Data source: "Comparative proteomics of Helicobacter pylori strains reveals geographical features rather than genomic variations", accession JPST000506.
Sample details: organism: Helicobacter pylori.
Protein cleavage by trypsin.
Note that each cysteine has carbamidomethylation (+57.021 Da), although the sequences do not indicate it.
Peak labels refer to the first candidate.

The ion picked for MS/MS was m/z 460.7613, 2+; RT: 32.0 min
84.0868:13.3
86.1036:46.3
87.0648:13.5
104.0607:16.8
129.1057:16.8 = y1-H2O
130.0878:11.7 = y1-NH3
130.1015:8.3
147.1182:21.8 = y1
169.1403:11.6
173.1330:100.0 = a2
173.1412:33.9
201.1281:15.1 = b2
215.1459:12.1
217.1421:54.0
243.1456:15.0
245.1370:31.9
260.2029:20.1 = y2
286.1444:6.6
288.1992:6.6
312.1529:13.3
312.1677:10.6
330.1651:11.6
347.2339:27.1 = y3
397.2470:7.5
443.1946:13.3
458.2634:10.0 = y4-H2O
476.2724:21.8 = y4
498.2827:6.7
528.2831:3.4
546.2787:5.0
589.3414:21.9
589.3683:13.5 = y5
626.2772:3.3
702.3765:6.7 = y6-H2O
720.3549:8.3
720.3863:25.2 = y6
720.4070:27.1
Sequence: SLMLESLK
P(correct): 0.99
Other candidates: n/a
Theoretical neutral mass: 919.5049 Da
Backbone bonds with an ion: 6 of 7
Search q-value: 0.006
From protein: Putative phosphate permease HP_1491 (HP_1491, O26024)
Residues: 461-468
Taxon: Helicobacter pylori
Precursor neutral mass: 919.508 Da
Order not shown by the fragments: S1-L2